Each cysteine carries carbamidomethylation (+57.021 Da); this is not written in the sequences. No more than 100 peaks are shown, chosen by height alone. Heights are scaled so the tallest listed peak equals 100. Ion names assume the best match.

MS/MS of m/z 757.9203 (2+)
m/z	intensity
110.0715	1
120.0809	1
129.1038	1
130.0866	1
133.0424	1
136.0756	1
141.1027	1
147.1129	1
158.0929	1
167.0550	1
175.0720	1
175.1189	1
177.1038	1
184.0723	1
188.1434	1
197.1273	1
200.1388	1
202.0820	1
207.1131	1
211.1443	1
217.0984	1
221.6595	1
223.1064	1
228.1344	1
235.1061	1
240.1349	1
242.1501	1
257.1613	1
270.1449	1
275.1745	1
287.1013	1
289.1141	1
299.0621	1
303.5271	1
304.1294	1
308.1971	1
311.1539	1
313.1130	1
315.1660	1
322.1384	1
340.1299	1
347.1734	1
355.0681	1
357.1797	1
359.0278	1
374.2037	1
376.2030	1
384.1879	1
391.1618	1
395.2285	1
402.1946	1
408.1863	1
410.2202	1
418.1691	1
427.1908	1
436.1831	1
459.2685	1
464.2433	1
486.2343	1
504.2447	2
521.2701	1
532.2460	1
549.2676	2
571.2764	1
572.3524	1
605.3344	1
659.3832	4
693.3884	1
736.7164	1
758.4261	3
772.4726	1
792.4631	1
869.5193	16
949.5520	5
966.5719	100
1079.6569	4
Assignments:
mz,ion
175.12,y1+ +R
459.27,y5+
572.35,y6+ +L
659.38,y7+ +S
772.47,y8+ +I
869.52,y9+ +P
966.57,y10+ +P
1079.66,y11+ +L
235.11,b2+ +FS
322.14,b3+ +S
436.18,b4+ +N
549.27,b5+ +L
158.09,y1-NH3+
257.16,y2-NH3+
949.55,y10-NH3+
217.10,b2-H2O+
304.13,b3-H2O+
418.17,b4-H2O+
207.11,a2+
408.19,a4+
521.27,a5+
175.07,int. SS
184.07,int. SN-H2O
200.14,int. NL-CO
202.08,int. SN
211.14,int. LP
228.13,int. NL
289.11,int. SSN
308.20,int. LPP
315.17,int. SNL
395.23,int. PPIS
120.08,imm(F)
Peptide: FSSNLPPISLGGAVR - strong, 90%
Chemical formula: C68H111N19O20; Theoretical neutral mass: 1513.8253 Da; Mass error: +0.5 ppm; Cleavages seen: 10 of 14; Source protein: Uncharacterized protein (CHLRE_10g459250v5, A8I0Y2); Species: Chlamydomonas reinhardtii; Observed mass: 1513.826 Da

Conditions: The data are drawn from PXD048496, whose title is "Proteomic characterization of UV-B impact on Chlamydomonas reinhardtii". The sample originates from Chlamydomonas reinhardtii. Conditions of this sample: material: cells, membrane-enriched pellet; treatment: control (UV-B blocked); time: 16 h; medium: High Salt Medium. The sample was digested using trypsin. The peptides were measured on Q Exactive HF.